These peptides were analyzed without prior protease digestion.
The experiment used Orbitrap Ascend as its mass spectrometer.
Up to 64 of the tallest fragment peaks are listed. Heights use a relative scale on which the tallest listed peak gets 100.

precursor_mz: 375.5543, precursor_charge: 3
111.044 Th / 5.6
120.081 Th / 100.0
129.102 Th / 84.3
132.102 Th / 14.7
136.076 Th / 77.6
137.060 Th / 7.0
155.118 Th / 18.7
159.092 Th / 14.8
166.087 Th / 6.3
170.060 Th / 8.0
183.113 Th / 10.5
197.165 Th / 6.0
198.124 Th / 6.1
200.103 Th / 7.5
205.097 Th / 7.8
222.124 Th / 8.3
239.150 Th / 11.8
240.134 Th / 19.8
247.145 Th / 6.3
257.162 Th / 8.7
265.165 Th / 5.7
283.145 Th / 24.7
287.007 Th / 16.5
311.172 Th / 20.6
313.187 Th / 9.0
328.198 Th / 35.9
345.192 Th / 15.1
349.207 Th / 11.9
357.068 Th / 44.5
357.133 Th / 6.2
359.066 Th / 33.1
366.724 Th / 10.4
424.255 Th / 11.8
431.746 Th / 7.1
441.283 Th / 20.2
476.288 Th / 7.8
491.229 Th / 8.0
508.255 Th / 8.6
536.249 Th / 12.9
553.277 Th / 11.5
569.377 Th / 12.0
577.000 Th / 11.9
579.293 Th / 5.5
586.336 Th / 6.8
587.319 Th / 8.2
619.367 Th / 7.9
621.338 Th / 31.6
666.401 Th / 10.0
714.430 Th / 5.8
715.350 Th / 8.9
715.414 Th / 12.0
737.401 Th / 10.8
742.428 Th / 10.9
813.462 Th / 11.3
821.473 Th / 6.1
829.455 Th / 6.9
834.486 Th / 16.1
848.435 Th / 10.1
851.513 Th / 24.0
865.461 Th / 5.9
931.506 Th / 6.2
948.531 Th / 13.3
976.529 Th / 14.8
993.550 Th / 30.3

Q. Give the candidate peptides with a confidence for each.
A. KQALKYFNL
Chance of being right: 0.99
Other possibilities: none

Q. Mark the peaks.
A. y1 = 132.10, b2 = 257.16, b3 = 328.20, b4 = 441.28, b5 = 569.38, b6++ = 366.72, b8 = 993.55, b2-H2O = 239.15, b2-NH3 = 240.13, b2-H2O++ = 120.08, b3-NH3 = 311.17, b4-NH3 = 424.26, b6-H2O = 714.43, b6-NH3 = 715.41, b7-NH3++ = 431.75, b8-NH3 = 976.53, internal QAL = 313.19, internal ALKY = 476.29, internal KYFN = 553.28, imm(Y) = 136.08

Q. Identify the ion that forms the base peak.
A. The peak at m/z 120.081 comes from b2-H2O++, that is, the first 2 residues (KQ), charge 2+ after loss of water.